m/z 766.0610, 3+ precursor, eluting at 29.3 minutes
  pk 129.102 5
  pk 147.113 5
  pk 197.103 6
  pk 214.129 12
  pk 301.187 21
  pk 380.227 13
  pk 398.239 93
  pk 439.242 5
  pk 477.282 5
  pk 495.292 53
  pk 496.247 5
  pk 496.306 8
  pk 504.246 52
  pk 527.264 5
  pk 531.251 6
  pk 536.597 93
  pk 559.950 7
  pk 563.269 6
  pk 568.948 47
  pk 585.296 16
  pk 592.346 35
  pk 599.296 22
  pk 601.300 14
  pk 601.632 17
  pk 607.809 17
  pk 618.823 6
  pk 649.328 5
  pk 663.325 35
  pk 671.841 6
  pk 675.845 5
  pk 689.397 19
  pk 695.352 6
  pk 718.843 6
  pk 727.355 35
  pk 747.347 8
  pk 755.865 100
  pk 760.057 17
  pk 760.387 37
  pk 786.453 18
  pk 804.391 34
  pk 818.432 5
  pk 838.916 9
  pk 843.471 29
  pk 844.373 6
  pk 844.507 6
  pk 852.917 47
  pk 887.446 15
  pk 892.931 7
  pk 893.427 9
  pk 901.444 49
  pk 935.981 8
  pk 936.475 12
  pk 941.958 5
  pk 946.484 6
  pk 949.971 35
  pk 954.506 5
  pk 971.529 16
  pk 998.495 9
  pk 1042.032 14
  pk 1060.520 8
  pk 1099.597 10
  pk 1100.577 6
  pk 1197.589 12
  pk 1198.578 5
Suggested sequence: GRPQGPPQQGGHQQGPPPPPPGK - 99%
Mods: none | Molecular formula: C100H154N34O29 | Calculated monoisotopic mass: 2295.1621 Da | From protein: Salivary acidic proline-rich phosphoprotein 1/2 (PRH1, P02810) | Organism: Homo sapiens | Precursor neutral mass: 2295.161 Da
What each peak is: y1 147.113; y3 301.187; y4 398.239; y5 495.292; y6 592.346; y7 689.397; y8 786.453; y9 843.471; y10 971.529; y11 1099.597; y12 2+ 618.823; y14 2+ 675.845; y21 2+ 1042.032; b2 214.129; b4 439.242; b8 818.432; b9 946.484; b11 1060.520; b12 1197.589; b12 2+ 599.296; b13 2+ 663.325; b14 2+ 727.355; b15 2+ 755.865; b16 2+ 804.391; b17 2+ 852.917; b18 2+ 901.444; b19 2+ 949.971; b20 2+ 998.495; y1-H2O 129.102; y4-H2O 380.227; y10-NH3 954.506; b2-NH3 197.103; b14-NH3 2+ 718.843; b15-NH3 2+ 747.347; b18-NH3 2+ 892.931; p-H2O 3+ 760.057; p-NH3 3+ 760.387; b18-NH3 2+ iso1 893.427

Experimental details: Sample origin: Homo sapiens. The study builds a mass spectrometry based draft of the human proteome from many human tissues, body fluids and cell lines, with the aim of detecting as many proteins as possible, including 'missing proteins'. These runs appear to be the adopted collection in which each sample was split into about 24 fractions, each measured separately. The enzyme used for digestion was trypsin. Fragmented by HCD.